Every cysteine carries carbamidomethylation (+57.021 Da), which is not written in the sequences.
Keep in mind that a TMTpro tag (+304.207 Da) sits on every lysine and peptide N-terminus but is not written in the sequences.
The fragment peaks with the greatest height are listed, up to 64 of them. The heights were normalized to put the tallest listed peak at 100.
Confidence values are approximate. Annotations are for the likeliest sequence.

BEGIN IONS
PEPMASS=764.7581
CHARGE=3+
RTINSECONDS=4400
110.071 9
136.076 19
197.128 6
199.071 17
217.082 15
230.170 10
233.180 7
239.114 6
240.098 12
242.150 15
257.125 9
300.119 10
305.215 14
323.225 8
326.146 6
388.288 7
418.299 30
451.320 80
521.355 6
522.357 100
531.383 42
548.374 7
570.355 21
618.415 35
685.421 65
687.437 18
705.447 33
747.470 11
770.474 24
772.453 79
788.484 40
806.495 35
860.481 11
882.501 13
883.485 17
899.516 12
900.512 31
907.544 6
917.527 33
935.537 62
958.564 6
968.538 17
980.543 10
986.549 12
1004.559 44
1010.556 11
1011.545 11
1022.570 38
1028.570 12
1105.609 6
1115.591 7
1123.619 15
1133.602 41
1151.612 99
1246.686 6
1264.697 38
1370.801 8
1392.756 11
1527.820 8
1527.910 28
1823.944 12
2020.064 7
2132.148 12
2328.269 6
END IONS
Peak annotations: immonium Y 136.076, internal ES-18 199.071, internal ES 217.082, internal LQ 242.150, internal QQ 257.125, whole tag 305.215, b1 418.299, y1 451.320, y2 522.357, b2 531.383, b3 618.415, y3 685.421, b4-18 687.437, b4 705.447, y4 772.453, b5-18 788.484, b5 806.495, y5-18 882.501, y5-17 883.485, y5 900.512, a6 907.544, b6-18 917.527, b6 935.537, b7-18 1004.559, y6-18 1010.556, y6-17 1011.545, b7 1022.570, y6 1028.570, a8 1123.619, b8-18 1133.602, b8 1151.612, b9-18 1246.686, b9 1264.697, b10 1392.756, b14-18 1823.944
Proposed peptides:
1. LISSTESELQQSYAK [very strong, 99%]
Modified residues: only the fixed ones; Molecular formula: C88[13C]14H168N20[15N]4O34; Calculated monoisotopic mass: 2291.2506 Da; Share of listed intensity explained: 79%; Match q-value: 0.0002; Residues the ladder does not order: none

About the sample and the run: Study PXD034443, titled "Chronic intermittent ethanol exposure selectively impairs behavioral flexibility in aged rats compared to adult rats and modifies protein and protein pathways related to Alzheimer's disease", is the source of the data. Sample from Rattus norvegicus. Proteins were digested with trypsin. Source instrument: Q Exactive HF.